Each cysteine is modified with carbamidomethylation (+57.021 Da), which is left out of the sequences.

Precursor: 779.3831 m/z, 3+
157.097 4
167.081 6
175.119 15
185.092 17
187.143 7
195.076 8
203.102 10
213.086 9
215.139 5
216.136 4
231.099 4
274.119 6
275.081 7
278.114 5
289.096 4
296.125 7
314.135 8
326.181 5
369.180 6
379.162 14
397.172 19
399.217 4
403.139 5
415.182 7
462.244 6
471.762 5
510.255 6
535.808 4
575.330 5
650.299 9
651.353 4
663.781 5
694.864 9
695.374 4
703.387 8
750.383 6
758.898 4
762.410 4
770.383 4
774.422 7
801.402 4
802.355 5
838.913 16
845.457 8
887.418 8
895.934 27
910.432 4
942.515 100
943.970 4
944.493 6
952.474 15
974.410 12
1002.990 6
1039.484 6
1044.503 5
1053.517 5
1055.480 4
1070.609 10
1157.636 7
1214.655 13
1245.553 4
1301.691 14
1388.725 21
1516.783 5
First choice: ETTTLNCQSSGSKPAAQLTWR
ID confidence: 99%
Modified residues: only the fixed ones | Molecular formula: C97H158N30O35S | Calculated mass: 2335.1227 Da | Matched intensity: 70% | Backbone bonds with an ion: 18 of 20 | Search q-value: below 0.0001 | Protein match: Cell adhesion molecule 3 (CADM3, A0A6J2EDW5) | Location: 178-198 | Neutral mass: 2335.127 Da
Annotation:
m/z 942.515: y8
m/z 895.934: y16^2
m/z 1388.725: y13
m/z 838.913: y15^2
m/z 952.474: y17^2
m/z 175.119: y1
m/z 1301.691: y12
m/z 1214.655: y11
m/z 1070.609: y9
m/z 203.102: a2
m/z 694.864: y13^2
m/z 213.086: b2-18
m/z 845.457: y7
m/z 314.135: b3-18
m/z 887.418: y16-17^2
m/z 703.387: y5
m/z 415.182: b4-18
m/z 774.422: y6
m/z 275.081: int NC
m/z 1157.636: y10
m/z 187.143: int TL-28
m/z 750.383: y14-17^2
m/z 1002.990: y18^2
m/z 462.244: y3
m/z 575.330: y4
m/z 1053.517: y19^2
m/z 471.762: y8^2
m/z 403.139: int NCQ
m/z 215.139: int TL
m/z 1516.783: y14
m/z 1044.503: y19-18^2
m/z 216.136: int SK
m/z 231.099: b2
m/z 651.353: y12^2
m/z 289.096: int CQ
m/z 535.808: y9^2
m/z 758.898: y14^2
m/z 943.970: y17-17^2

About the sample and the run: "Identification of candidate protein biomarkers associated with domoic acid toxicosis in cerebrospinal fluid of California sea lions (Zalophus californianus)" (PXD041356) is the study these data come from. Biological source: Zalophus californianus. Experimental condition: material: cerebrospinal fluid; setting: stranded animals in rehabilitation, collected post-mortem. Proteins were cut into peptides with trypsin. Data acquired on Orbitrap Fusion Lumos.